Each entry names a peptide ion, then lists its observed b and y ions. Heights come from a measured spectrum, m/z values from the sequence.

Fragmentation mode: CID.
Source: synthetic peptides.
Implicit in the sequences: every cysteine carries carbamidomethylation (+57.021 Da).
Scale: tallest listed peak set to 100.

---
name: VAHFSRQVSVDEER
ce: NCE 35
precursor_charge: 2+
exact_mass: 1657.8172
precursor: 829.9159
mzs: [304.162,308.172,433.204,455.240,506.770,542.272,548.231,559.283,602.799,613.817,647.299,676.334,678.339,698.373,734.332,742.860,744.863,780.382,833.400,925.500,961.458,1012.532,1111.601,1226.628,1355.670,1484.713]
intensities: [27,7,51,3,2,3,6,1,2,3,3,4,3,7,10,5,4,3,1,9,8,3,9,100,33,17]
label: ["y2","b3","y3","b4","b9 2+","b5","y4","y9 2+","y10 2+","b11 2+","y5","y11 2+","b12 2+","b6","y6","b13 2+","y12 2+","y13 2+","y7","b8","y8","b9","b10","b11","b12","b13"]

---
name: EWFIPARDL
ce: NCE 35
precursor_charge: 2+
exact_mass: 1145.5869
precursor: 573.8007
mzs: [247.129,286.164,316.129,342.706,403.230,463.198,474.267,508.253,509.279,571.320,684.404,831.472]
intensities: [6,6,39,6,26,100,16,16,13,6,81,87]
label: ["y2","y5 2+","b2","y6 2+","y3","b3","y4","b8 2+","y8 2+","y5","y6","y7"]

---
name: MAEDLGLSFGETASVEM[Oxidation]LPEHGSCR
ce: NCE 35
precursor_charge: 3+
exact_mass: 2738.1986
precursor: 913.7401
mzs: [332.127,421.682,447.154,479.203,551.742,560.238,616.262,617.260,665.798,709.314,730.344,744.832,745.305,795.356,817.376,842.357,859.877,888.388,955.441,961.922,964.444,1005.438,1021.466,1061.980,1090.491,1102.477,1131.009,1147.033,1150.509,1159.519,1204.547,1231.519,1251.556,1269.068,1283.051,1304.586,1322.593,1488.657]
intensities: [2,1,3,2,3,7,2,6,2,3,13,5,4,6,9,7,5,38,1,24,5,85,2,24,100,2,1,9,2,2,19,2,2,7,4,3,1,1]
label: ["b3","y7 2+","b4","y4","y9 2+","b5","y5","b6","y11 2+","y12 2+","b7","y13 2+","y6","y14 2+","b8","y7","y15 2+","y16 2+","y8","y17 2+","b9","y18 2+","b10","y19 2+","y20 2+","y9","b21 2+","y21 2+","b11","b22 2+","y22 2+","y10","b12","y23 2+","b24 2+","y24 2+","b13","y13"]

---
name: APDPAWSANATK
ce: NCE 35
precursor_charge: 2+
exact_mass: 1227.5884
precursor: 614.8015
mzs: [248.160,284.124,319.198,381.177,424.717,433.241,452.214,473.243,504.278,530.757,579.283,591.310,638.293,725.325,777.389,796.362,848.426,945.479,981.442,1060.506,1082.490,1157.559]
intensities: [2,36,2,3,2,4,11,43,10,100,60,44,13,3,33,36,13,99,3,26,3,1]
label: ["y2","b3","y3","b4","y8 2+","y4","b5","y9 2+","y5","y10 2+","y11 2+","y6","b6","b7","y7","b8","y8","y9","b10","y10","b11","y11"]

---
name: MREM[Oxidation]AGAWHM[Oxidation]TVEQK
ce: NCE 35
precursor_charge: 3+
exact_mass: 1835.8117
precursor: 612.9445
mzs: [275.171,444.716,503.282,537.755,543.734,564.227,601.785,604.330,667.776,717.310,751.365,763.323,781.831,845.860,888.424,949.402]
intensities: [11,15,4,7,19,11,7,30,11,15,22,11,100,33,7,15]
label: ["y2","y7 2+","y4","y8 2+","b9 2+","b4","y10 2+","y5","b11 2+","b12 2+","y6","b7","b13 2+","b14 2+","y7","b8"]

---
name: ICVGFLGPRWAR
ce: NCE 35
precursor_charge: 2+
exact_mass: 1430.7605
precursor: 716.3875
mzs: [246.156,274.122,371.709,373.190,428.251,430.212,432.235,500.773,501.785,530.296,577.280,579.830,588.336,593.813,629.332,659.846,685.389,690.364,742.411,747.386,844.439,855.495,1000.540,1002.563,1059.585,1158.653,1186.619,1257.656]
intensities: [7,34,15,22,12,10,32,5,10,29,56,68,15,7,10,90,46,27,29,5,5,10,34,10,17,20,15,100]
label: ["y2","b2","y6 2+","b3","y7 2+","b4","y3","b9 2+","y8 2+","y9 2+","b5","y10 2+","y4","b10 2+","b11 2+","y11 2+","y5","b6","y6","b7","b8","y7","b9","y8","y9","y10","b10","b11"]

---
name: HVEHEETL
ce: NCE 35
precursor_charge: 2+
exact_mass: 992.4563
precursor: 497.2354
mzs: [233.150,237.135,316.643,362.192,366.177,381.164,431.688,503.236,628.294,632.279,757.336,761.321,856.405,862.369]
intensities: [15,6,7,1,2,40,100,4,2,8,6,25,3,3]
label: ["y2","b2","b5 2+","y3","b3","b6 2+","b7 2+","b4","y5","b5","y6","b6","y7","b7"]